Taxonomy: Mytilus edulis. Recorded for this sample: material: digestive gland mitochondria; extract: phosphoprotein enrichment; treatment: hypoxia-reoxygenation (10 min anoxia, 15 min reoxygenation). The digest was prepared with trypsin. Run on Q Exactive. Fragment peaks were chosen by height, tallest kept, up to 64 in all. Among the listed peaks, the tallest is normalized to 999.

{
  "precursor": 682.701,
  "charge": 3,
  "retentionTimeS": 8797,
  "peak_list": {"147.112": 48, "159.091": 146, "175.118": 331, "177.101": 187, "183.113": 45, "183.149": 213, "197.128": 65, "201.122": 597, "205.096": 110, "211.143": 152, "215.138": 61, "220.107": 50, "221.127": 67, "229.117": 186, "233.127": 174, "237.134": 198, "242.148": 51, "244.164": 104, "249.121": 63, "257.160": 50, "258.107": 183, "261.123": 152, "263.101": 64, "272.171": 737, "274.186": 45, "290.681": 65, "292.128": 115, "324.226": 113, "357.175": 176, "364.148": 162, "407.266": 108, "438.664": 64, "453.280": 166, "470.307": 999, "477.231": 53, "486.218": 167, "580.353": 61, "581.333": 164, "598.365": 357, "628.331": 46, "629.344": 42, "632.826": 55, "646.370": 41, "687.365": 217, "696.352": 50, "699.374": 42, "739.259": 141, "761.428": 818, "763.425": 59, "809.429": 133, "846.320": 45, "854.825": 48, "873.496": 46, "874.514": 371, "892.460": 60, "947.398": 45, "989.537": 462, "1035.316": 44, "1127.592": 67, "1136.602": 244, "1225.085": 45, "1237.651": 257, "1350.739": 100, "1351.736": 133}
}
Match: DLQEPILTFDLYQPVVR (99%)
Modified residues: none | Chemical formula: C95H148N22O28 | Calculated monoisotopic mass: 2045.0833 Da | Bond coverage: 13 of 16 | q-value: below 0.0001 | Source protein: Rho GTPase-activating protein 1,Rho GTPase-activating protein 68F,Rho GTPase-activating protein 8 (MEDL_4475, A0A8S3PZ14) | Location: 202-218 | Observed mass: 2045.081 Da | Order not fixed by the main ion series: D1-L2, P5-I6, P14-V15
Peak annotations: 175.118 -> y1 | 183.149 -> internal PI-CO | 197.128 -> internal PV | 201.122 -> a2 | 211.143 -> internal PI | 215.138 -> internal LT | 221.127 -> internal TF-CO | 229.117 -> b2 | 242.148 -> internal LQ | 249.121 -> internal TF | 257.160 -> y2-NH3 | 258.107 -> internal QE | 263.101 -> internal FD | 274.186 -> y2 | 292.128 -> internal YQ | 324.226 -> internal PIL | 357.175 -> b3 | 364.148 -> internal TFD | 453.280 -> y4-NH3 | 470.307 -> y4 | 477.231 -> internal LTFD | 486.218 -> b4 | 581.333 -> y5-NH3 | 598.365 -> y5 | 687.365 -> internal PILTFD | 696.352 -> b6 | 761.428 -> y6 | 874.514 -> y7 | 989.537 -> y8 | 1136.602 -> y9 | 1237.651 -> y10 | 1350.739 -> y11 | 1351.736 -> y11 13C